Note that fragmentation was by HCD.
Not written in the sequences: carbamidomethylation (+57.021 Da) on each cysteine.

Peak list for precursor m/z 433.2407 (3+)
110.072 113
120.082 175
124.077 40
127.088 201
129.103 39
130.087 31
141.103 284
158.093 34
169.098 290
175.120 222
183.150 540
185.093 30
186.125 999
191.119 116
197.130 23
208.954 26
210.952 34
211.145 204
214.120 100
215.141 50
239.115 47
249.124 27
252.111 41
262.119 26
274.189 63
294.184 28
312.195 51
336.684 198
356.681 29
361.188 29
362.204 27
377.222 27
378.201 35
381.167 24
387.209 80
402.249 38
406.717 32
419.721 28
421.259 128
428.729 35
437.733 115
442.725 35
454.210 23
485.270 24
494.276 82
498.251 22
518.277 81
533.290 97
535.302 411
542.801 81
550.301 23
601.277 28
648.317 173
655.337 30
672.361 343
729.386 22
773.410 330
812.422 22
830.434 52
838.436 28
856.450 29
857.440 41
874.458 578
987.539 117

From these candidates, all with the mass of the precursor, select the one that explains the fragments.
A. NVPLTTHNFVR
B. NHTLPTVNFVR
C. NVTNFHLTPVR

A, i.e. NVPLTTHNFVR. b and y ions matched to peaks: 14 for A, 5 for B and 5 for C.

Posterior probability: 99%
Fragment annotation: 110.072 (imm. H), 120.082 (imm. F), 158.093 (y1-NH3), 175.120 (y1), 183.150 (int PL-CO), 186.125 (a2), 197.130 (int VP), 211.145 (int PL), 214.120 (b2), 215.141 (int LT), 239.115 (int TH), 252.111 (int HN), 262.119 (int NF), 274.189 (y2), 294.184 (int PLT-H2O), 312.195 (int PLT), 336.684 (y5++), 361.188 (int NFV), 362.204 (y9+++), 378.201 (y6-H2O++), 387.209 (y6++), 421.259 (y3), 428.729 (y7-H2O++), 437.733 (y7++), 454.210 (int TTHN), 485.270 (y8-H2O++), 494.276 (y8++), 498.251 (int HNFV), 518.277 (y4-NH3), 535.302 (y4), 542.801 (y9++), 550.301 (int PLTTH), 655.337 (y5-NH3), 672.361 (y5), 773.410 (y6), 856.450 (y7-H2O), 874.458 (y7), 987.539 (y8)